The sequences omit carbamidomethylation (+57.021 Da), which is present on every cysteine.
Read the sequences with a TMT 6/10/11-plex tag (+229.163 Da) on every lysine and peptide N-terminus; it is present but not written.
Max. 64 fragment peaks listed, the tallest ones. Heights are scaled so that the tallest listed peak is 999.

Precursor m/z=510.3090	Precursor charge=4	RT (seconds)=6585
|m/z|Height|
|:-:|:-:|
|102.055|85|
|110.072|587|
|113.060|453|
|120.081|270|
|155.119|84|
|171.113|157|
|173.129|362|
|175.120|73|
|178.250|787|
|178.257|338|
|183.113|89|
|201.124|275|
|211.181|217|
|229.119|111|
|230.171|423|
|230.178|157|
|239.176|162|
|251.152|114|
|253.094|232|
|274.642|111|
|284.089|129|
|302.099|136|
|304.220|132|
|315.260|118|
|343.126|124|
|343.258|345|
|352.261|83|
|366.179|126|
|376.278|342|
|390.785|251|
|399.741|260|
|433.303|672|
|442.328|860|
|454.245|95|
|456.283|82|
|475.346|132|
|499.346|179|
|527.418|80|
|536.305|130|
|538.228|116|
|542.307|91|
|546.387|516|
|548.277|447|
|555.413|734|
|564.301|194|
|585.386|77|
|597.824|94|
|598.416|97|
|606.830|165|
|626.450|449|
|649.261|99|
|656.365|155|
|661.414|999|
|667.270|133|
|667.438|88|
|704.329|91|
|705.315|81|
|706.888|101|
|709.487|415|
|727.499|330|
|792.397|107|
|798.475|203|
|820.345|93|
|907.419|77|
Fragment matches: 376.278 y1, 433.303 y2, 546.387 y3, 661.414 y4, 798.475 y5, 399.741 y5++, 456.283 y6++, 542.307 y8++, 606.830 y9++, 656.365 y10++, 706.888 y11++, 343.258 b1, 442.328 b2, 555.413 b3, 626.450 b4, 727.499 b5, 597.824 y9-H2O++, 709.487 b5-H2O, 315.260 a1, 527.418 a3, 171.113 internal IG, 173.129 internal TV-CO, 183.113 internal TV-H2O, 201.124 internal TV, 229.119 internal VE, 251.152 internal LH, 253.094 internal HD, 284.089 internal EGD-H2O, 302.099 internal EGD, 366.179 internal DLH, 102.055 Imm-E, 110.072 Imm-H, 230.171 cleaved tag
Candidates:
  IVLATVEGDLHDIGK 99%
Modified residues: only the fixed ones
Formula: C86[13C]8H158N20[15N]2O27
Calculated mass: 2037.1876 Da
Intensity explained: 64%
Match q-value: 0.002
Species: Desulfitobacterium hafniense
Order taken from the database: G8-D9

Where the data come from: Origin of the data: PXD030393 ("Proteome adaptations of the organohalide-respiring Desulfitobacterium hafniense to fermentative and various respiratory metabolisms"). The sample comes from Desulfitobacterium hafniense DCB-2. Sample conditions: strain: DCB-2; material: cells; extract: OFF-Gel peptide fraction; fraction: 02. Protein cleavage by trypsin. Note that the data were acquired on Orbitrap Fusion Lumos with HCD fragmentation.